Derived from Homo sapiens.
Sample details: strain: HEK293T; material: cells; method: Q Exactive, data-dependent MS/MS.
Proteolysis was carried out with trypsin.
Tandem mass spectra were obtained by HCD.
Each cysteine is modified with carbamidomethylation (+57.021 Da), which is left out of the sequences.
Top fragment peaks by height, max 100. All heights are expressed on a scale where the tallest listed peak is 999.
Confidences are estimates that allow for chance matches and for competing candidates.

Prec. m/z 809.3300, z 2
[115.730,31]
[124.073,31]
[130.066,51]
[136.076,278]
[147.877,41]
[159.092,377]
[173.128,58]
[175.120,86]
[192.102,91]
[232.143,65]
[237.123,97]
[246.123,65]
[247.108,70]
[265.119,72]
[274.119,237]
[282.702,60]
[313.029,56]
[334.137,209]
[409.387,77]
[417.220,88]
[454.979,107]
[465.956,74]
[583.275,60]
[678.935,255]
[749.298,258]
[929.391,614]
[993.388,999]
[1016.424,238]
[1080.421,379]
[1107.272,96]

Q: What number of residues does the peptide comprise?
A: Number of residues: 14.

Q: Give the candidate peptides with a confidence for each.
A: YTSWSPM(+15.99)GCDANGR
Confidence in the match: secure, 99%

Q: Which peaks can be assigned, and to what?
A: Imm-Y (136.076); Imm-W (159.092); y1 (175.120); y2 (232.143); a2 (237.123); int. SW-CO (246.123); b2-H2O (247.108); b2 (265.119); int. SW (274.119); b3-H2O (334.137); y4 (417.220); y7 (749.298); y9-CH4SO (929.391); y9 (993.388); y10-CH4SO (1016.424); y10 (1080.421)

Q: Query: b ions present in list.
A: b2.

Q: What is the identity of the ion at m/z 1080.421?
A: Ion: y10. m/z: 1080.421. Corresponds to the last 10 residues (SPMGCDANGR), charge 1+.

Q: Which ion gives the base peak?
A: m/z 993.388 represents y9, namely the last 9 residues (PMGCDANGR), charge 1+.